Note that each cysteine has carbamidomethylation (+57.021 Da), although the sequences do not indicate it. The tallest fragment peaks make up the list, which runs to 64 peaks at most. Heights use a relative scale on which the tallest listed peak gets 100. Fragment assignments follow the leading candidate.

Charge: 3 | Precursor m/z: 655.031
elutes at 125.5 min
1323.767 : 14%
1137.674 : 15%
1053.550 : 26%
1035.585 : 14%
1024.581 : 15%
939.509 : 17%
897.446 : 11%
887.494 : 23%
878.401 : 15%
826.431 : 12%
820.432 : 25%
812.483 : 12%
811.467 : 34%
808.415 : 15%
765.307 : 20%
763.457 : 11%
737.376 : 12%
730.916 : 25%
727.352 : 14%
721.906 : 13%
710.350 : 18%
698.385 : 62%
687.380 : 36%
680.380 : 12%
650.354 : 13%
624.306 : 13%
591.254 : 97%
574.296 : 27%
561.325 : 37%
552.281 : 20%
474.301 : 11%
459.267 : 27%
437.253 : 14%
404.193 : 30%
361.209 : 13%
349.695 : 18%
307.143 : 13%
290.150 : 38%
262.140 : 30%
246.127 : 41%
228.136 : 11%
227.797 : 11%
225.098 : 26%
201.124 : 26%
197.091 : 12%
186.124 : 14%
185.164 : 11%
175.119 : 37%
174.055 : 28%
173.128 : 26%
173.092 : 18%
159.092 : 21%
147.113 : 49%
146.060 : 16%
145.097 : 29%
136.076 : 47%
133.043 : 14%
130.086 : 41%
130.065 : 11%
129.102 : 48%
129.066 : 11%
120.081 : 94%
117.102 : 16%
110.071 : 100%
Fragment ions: 147.113 y1+ +K, 262.140 y2+ +D, 361.209 y3+ +V, 561.325 y5+ +SL, 698.385 y6+ +H, 349.695 y6++, 811.467 y7+ +L, 1024.581 y9+ +NV, 1137.674 y10+ +L, 1323.767 y12+ +SV, 730.916 y13++ +H, 290.150 b2+ +VW(kyn), 404.193 b3+ +N, 727.352 b6+ +VHS, 826.431 b7+ +V, 939.509 b8+ +L, 1053.550 b9+ +N, 129.102 y1-H2O+, 130.086 y1-NH3+, 680.380 y6-H2O+, 721.906 y13-H2O++, 808.415 b7-H2O+, 173.128 int(SL-CO), 201.124 int(SL), 225.098 int(HS), 228.136 int(LN), 437.253 int(HSVL), 110.071 H immonium, 159.092 W immonium
Top candidate: VW(kyn)NVHSVLNVLHSLVDK (90%)
Formula: C89H143N25O25; Theoretical neutral mass: 1962.0687 Da; Bond coverage: 14 of 16; Protein's organism: Mus musculus; Stretches of unproven order: V1-W2, S13-L14

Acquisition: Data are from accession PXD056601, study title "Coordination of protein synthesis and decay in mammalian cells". Sample organism: Mus musculus. The proteins underwent trypsin digestion. The mass spectrometer used was Orbitrap Exploris 480, with HCD as the fragmentation method.